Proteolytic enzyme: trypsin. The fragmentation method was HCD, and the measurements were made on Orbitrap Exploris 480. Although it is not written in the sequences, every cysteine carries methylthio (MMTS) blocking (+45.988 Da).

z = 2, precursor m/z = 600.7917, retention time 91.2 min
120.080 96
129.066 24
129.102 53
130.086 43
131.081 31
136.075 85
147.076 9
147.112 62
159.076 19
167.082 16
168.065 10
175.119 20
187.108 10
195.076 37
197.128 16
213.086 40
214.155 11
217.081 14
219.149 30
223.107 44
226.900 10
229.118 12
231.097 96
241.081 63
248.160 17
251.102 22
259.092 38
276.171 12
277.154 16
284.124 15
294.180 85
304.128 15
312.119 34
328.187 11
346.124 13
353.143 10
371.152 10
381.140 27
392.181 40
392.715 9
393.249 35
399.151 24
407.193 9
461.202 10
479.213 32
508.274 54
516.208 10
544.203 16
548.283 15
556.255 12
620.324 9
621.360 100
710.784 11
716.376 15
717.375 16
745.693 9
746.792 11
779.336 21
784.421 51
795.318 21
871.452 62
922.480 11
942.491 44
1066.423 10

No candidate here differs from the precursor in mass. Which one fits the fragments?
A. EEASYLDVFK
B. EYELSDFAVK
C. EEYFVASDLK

It is A, EEASYLDVFK.

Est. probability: 0.99
Peaks accounted for: 621.360 = y5, 120.080 = immonium F, 231.097 = a2, 136.075 = immonium Y, 294.180 = y2, 241.081 = b2-H2O, 871.452 = y7, 147.112 = y1, 508.274 = y4, 129.102 = y1-H2O, 784.421 = y6, 942.491 = y8, 223.107 = internal SY-CO, 130.086 = y1-NH3, 392.181 = internal YLD, 259.092 = b2, 393.249 = y3, 312.119 = b3-H2O, 479.213 = internal SYLD, 131.081 = internal AS-CO, 399.151 = b4-H2O, 251.102 = internal SY, 159.076 = internal AS, 277.154 = y2-NH3, 229.118 = internal LD, 276.171 = y2-H2O, 328.187 = internal LDV, 392.715 = y6 2+